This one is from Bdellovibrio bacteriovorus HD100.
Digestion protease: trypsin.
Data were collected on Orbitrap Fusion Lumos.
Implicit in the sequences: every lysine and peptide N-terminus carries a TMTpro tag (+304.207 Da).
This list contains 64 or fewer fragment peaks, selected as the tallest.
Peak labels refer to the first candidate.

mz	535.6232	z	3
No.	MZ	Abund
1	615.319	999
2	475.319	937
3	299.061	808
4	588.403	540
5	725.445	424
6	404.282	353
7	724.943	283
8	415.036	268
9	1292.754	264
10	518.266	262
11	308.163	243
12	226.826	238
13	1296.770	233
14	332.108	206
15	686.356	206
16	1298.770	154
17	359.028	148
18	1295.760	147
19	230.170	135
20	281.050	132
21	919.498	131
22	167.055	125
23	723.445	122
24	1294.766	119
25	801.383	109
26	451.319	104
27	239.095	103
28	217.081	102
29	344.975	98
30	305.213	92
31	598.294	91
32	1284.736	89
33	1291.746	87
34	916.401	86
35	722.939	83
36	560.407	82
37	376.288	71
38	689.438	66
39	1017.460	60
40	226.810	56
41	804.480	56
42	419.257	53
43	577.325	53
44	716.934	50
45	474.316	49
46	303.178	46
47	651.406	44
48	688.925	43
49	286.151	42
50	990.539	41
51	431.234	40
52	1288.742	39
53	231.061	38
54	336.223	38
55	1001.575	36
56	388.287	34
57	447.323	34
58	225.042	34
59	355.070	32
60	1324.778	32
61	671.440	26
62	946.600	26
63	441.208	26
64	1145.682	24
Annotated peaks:
217.081,internal-TD
231.061,internal-DD
286.151,y(2)-NH3
303.178,y(2)
305.213,whole tag
308.163,y(5)^2
332.108,internal-TDD
376.288,a(1)
404.282,b(1)
431.234,y(3)
441.208,internal-PSQQ
447.323,a(2)
475.319,b(2)
518.266,y(4)
560.407,a(3)
588.403,b(3)
598.294,y(5)-NH3
615.319,y(5)
671.440,b(4)-H2O
686.356,y(6)
801.383,y(7)
804.480,b(5)
916.401,y(8)
919.498,b(6)
990.539,b(7)
1017.460,y(9)
Top hit: VAITDDAPSQQR 99%
Modifications: only the fixed ones
Elemental formula: C61[13C]7H114N18[15N]2O24
Error: -0.8 ppm
Share of listed intensity explained: 50%
Protein: Glutathionylspermidine synthase pre-ATP-grasp-like domain-containing protein (Bd3526, Q6MHL5)
Protein positions: 155-166
Organism: Bdellovibrio bacteriovorus
Stretches of unproven order: Q11-R12